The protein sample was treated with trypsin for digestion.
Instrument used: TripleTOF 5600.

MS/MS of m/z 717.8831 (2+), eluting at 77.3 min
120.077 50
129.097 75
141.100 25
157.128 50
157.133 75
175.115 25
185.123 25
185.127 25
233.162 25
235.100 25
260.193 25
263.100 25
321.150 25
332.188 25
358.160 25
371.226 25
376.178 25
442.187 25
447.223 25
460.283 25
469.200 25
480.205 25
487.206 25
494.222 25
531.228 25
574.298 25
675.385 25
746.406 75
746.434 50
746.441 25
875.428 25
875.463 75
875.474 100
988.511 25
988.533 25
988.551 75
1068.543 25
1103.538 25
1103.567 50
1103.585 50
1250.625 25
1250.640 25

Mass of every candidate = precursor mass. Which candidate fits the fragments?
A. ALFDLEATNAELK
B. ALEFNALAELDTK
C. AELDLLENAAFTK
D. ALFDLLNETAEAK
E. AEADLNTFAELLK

Candidate A.

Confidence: 0.99
Identified fragments: 260.193 [y2+], 460.283 [y4+], 746.406 [y7+], 875.463 [y8+], 988.533 [y9+], 1103.567 [y10+], 1250.625 [y11+], 185.127 [b2+], 447.223 [b4+], 371.226 [y3-H2O+], 157.133 [a2+], 358.160 [internal DLE]